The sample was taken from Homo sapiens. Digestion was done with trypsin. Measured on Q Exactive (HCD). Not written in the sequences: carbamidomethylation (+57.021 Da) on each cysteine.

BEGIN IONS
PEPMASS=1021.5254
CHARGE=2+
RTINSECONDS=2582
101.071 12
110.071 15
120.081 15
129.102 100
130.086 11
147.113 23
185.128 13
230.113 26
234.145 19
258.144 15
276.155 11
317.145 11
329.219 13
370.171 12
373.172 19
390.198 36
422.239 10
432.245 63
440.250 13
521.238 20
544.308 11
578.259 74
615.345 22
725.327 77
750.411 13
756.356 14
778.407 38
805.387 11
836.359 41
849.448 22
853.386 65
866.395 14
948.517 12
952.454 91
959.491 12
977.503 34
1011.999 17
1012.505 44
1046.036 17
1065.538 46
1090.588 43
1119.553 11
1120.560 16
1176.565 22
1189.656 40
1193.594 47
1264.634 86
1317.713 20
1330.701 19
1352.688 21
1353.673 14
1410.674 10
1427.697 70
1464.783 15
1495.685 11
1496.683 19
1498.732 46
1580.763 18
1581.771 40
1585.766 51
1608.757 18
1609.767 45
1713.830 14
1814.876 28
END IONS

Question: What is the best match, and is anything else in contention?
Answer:
1. KVTQSAYAQIVQFGMNEK (prob. 0.99)

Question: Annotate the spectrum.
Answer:
- 101.07: immonium Q
- 120.08: immonium F
- 129.10: y1-H2O
- 130.09: y1-NH3
- 147.11: y1
- 230.11: internal-TQ
- 258.14: y2-H2O
- 276.16: y2
- 317.15: internal-TQS
- 329.22: b3
- 373.17: y3-NH3
- 390.20: y3
- 440.25: b4-NH3
- 521.24: y4
- 544.31: b5
- 578.26: y5
- 615.35: b6
- 725.33: y6
- 750.41: a7
- 778.41: b7
- 836.36: y7-NH3
- 849.45: b8
- 853.39: y7
- 952.45: y8
- 959.49: b9-H2O
- 977.50: b9
- 1065.54: y9
- 1090.59: b10
- 1176.57: y10-NH3
- 1189.66: b11
- 1193.59: y10
- 1264.63: y11
- 1317.71: b12
- 1410.67: y12-NH3
- 1427.70: y12
- 1464.78: b13
- 1498.73: y13
- 1585.77: y14
- 1713.83: y15
- 1814.88: y16

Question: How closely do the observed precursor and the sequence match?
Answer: The theoretical m/z is 1021.5224, which gives an error of +2.9 ppm.

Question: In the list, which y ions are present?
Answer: y1, y2, y3, y4, y5, y6, y7, y8, y9, y10, y11, y12, y13, y14, y15 and y16.

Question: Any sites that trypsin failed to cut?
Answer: 1 in total, after K1.